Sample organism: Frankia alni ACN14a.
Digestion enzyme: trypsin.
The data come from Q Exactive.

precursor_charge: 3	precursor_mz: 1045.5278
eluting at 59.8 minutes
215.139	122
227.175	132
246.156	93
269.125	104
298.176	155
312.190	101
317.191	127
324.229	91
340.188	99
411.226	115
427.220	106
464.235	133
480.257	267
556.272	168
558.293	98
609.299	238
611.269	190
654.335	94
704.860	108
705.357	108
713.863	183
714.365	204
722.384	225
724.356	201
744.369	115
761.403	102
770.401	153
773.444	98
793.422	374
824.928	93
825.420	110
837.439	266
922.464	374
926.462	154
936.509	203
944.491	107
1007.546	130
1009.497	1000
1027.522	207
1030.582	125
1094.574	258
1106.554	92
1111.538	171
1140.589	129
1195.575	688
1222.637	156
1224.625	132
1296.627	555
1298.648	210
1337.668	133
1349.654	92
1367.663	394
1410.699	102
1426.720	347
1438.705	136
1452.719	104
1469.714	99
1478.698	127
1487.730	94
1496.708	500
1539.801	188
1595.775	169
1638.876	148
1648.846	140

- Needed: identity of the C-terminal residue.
  It is arginine (R).

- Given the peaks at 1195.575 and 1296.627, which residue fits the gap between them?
  It works out to 101.052, which fits threonine (T) (residue mass 101.048).

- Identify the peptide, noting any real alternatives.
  {"LTTPLIRDDDTGQLVEATWSEALEYAAR": 0.99}

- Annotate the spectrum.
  [(1009.497, "y9"), (1195.575, "y10"), (1296.627, "y11"), (1496.708, "y13"), (1367.663, "y12"), (793.422, "y7"), (922.464, "y8"), (1426.720, "b13"), (480.257, "y4"), (609.299, "y5"), (722.384, "y6"), (1298.648, "b12"), (714.365, "b13 2+ M+1"), (1539.801, "b14"), (713.863, "b13 2+"), (1595.775, "y14"), (298.176, "b3-H2O"), (770.401, "b14 2+"), (1638.876, "b15"), (227.175, "int. LI"), (1007.546, "b9-H2O"), (1140.589, "b10"), (317.191, "y3"), (1478.698, "y13-H2O"), (215.139, "b2"), (704.860, "b13-H2O 2+"), (705.357, "y6-NH3"), (761.403, "b14-H2O 2+"), (312.190, "int. TPL"), (246.156, "y2"), (1349.654, "y12-H2O"), (324.229, "int. PLI")]

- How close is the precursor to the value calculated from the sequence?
  m/z calculated: 1045.5262. Resulting error: +1.5 ppm.

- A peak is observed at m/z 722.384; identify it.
  m/z 722.384: y6, the last 6 residues (LEYAAR), charge 1+.